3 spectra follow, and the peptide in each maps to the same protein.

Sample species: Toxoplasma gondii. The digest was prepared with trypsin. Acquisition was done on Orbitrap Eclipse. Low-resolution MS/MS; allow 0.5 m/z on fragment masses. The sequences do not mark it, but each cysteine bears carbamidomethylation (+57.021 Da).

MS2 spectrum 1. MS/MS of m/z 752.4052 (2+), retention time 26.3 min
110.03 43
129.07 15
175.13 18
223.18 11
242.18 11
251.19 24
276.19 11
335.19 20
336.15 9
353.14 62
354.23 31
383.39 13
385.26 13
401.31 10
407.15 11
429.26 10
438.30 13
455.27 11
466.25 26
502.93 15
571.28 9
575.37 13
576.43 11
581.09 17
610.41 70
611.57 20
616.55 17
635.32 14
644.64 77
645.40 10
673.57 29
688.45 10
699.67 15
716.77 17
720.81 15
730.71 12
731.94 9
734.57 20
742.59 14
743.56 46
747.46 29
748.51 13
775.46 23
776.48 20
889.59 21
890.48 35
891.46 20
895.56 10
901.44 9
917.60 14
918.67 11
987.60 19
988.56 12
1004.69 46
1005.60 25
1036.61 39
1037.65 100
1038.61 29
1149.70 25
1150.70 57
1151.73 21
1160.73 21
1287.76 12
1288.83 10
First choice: ASGGAGVSGIHPQPLR (almost certain, 99%)
Annotated peaks: 110.03 [imm(H)], 175.13 [y1], 385.26 [y3], 401.31 [b6], 502.93 [y9++], 581.09 [y11++], 610.41 [y5], 611.57 [y5 isotope], 616.55 [y12++], 673.57 [y14++], 743.56 [p-H2O++], 747.46 [y6], 748.51 [y6 isotope], 917.60 [y8], 918.67 [y8 isotope], 987.60 [y9-NH3], 988.56 [y9-NH3 isotope], 1004.69 [y9], 1005.60 [y9 isotope], 1160.73 [y11]

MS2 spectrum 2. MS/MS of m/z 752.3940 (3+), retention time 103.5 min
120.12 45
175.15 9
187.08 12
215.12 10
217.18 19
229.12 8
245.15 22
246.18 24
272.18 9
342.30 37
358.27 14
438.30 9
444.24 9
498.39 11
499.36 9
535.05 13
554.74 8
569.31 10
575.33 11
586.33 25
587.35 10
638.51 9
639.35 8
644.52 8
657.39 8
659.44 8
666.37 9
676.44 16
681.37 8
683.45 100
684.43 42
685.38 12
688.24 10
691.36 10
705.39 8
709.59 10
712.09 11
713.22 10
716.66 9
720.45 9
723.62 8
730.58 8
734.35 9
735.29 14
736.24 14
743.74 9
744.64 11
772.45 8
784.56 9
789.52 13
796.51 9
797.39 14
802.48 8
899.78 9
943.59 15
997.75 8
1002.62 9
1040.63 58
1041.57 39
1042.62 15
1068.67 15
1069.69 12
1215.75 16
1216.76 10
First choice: TLGLLCGGPQAFPFLPPAGDAR (almost certain, 99%)
Annotated peaks: 120.12 [imm(F)], 175.15 [y1], 246.18 [y2], 272.18 [b3], 342.30 [y7++], 498.39 [b5], 535.05 [b11++], 569.31 [y6-NH3], 586.33 [y6], 587.35 [y6 isotope], 666.37 [y7-NH3], 683.45 [y7], 684.43 [y7 isotope], 730.58 [b14++], 772.45 [b8], 796.51 [y8], 943.59 [y9], 1040.63 [y10], 1041.57 [y10 isotope], 1068.67 [b11], 1069.69 [b11 isotope], 1215.75 [b12], 1216.76 [b12 isotope]

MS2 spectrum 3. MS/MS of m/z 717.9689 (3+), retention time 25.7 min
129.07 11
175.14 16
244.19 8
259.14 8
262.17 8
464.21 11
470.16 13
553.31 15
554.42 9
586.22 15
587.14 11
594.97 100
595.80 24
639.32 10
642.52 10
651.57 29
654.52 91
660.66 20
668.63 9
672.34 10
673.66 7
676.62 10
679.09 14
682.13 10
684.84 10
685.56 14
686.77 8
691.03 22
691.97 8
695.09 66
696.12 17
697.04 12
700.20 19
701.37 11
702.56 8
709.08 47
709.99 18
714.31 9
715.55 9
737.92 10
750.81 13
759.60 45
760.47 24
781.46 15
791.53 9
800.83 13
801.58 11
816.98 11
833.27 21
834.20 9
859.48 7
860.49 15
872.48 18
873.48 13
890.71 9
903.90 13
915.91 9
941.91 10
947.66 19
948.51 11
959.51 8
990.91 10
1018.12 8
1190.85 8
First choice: EENDM(ox)ESLPGTTRPDCER (almost certain, 99%)
Annotated peaks: 175.14 [y1], 259.14 [b2], 464.21 [y3], 470.16 [b4-H2O], 594.97 [y10++], 651.57 [y11++], 660.66 [b12++], 695.09 [y12++], 759.60 [y13++], 833.27 [b7-H2O or y14++], 890.71 [y15++], 915.91 [b16-H2O++], 947.66 [y16++]

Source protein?
RNA recognition motif-containing protein (TGME49_320100, A0A125YP27).

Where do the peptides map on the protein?
EENDMESLPGTTRPDCER (359-376), TLGLLCGGPQAFPFLPPAGDAR (996-1017), ASGGAGVSGIHPQPLR (1037-1052).

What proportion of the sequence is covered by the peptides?
56 of 1216 residues; coverage 5%.